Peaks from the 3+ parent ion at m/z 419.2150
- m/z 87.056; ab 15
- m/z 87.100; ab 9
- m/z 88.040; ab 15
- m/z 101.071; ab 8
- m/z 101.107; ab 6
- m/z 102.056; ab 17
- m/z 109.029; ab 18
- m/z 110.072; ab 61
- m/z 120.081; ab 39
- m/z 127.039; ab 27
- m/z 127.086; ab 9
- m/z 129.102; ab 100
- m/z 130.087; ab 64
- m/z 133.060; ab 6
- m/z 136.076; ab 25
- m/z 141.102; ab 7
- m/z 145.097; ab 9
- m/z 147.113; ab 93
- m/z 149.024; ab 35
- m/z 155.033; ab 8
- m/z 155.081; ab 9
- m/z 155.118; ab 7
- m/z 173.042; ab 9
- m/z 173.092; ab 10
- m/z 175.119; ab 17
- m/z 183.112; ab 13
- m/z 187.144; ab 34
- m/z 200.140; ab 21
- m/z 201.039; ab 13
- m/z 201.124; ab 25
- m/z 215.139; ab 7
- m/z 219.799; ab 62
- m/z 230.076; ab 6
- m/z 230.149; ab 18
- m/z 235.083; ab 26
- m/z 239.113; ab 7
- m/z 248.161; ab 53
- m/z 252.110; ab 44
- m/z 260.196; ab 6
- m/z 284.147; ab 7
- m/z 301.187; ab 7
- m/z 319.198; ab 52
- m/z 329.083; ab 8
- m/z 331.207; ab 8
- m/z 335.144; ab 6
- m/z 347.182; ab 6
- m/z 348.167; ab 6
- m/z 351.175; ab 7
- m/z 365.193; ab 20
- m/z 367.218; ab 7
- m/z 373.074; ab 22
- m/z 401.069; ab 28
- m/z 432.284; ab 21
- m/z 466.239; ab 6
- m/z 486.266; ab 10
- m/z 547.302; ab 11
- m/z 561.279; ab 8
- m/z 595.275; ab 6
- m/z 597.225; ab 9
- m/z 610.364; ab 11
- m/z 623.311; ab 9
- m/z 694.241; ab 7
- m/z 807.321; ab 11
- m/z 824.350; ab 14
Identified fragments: y1 +K 147.113, y2 +T 248.161, y3 +A 319.198, y4 +L 432.284, y5 +D 547.302, b3 +LNH 365.193, b4 +T 466.239, b5 +E 595.275, b7 +ND 824.350, y1-H2O 129.102, y1-NH3 130.087, y2-H2O 230.149, y3-H2O 301.187, b3-H2O 347.182, b3-NH3 348.167, b7-NH3 807.321, a2 200.140, immonium N 87.056, immonium D 88.040, immonium K 101.107, immonium E 102.056, immonium H 110.072
Hits:
  LNHTENDLATK (very strong, 99%)
Modifications: none; Monoisotopic mass: 1254.6204 Da; Explained intensity: 49%; Cleavages seen: 8 of 10; Protein match: Uncharacterized protein (PF3D7_0520800, A0A5K1K8L5); Position in protein: 711-721; Observed mass: 1254.623 Da; Stretches of unproven order: L1-H3

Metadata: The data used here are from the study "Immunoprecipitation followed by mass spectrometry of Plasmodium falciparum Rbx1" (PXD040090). In terms of species, the sample is from Plasmodium falciparum 3D7. Conditions of this sample: treatment: Myc-Trap immunoprecipitation; extract: anti-Myc immunoprecipitate eluate. Digestion protease: trypsin. The instrument was Q Exactive HF, and the fragmentation method was HCD.